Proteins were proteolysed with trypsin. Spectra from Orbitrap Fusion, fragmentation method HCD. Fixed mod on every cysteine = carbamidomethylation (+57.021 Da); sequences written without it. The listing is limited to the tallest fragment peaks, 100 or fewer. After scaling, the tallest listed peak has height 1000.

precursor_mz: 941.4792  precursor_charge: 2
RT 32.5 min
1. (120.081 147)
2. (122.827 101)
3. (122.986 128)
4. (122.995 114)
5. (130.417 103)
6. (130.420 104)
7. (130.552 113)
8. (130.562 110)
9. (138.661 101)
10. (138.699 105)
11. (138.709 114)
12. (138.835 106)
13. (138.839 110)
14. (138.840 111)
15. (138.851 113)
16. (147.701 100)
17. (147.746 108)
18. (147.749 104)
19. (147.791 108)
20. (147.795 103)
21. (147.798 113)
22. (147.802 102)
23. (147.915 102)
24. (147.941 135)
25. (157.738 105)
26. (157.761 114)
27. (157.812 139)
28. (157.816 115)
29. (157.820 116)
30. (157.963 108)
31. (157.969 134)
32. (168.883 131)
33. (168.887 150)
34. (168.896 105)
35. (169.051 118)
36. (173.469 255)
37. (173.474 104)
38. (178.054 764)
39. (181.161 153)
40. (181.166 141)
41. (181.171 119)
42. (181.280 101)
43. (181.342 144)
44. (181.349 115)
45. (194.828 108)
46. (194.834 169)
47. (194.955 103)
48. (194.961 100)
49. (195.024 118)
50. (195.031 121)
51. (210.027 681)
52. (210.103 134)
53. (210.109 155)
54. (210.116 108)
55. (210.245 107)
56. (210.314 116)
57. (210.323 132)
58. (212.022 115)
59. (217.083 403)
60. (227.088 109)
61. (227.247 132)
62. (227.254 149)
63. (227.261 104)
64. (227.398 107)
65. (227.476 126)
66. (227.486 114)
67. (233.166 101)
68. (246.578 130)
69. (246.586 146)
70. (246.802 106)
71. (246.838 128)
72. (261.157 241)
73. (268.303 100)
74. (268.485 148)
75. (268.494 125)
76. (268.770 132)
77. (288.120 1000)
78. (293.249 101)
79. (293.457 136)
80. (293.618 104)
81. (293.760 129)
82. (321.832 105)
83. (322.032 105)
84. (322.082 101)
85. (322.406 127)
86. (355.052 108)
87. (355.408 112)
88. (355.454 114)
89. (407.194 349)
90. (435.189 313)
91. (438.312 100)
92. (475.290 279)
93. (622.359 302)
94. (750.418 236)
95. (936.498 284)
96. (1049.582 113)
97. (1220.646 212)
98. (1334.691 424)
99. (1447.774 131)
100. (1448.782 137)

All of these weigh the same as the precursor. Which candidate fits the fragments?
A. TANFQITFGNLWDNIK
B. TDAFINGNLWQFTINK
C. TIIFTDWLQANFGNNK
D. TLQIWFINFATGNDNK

B, TDAFINGNLWQFTINK.

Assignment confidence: 99%
Ion assignments: 120.081 is imm(F); 217.083 is b2; 261.157 is y2; 288.120 is b3; 407.194 is a4; 435.189 is b4; 475.290 is y4; 622.359 is y5; 750.418 is y6; 936.498 is y7; 1049.582 is y8; 1220.646 is y10; 1334.691 is y11; 1447.774 is y12; 1448.782 is y12 isotope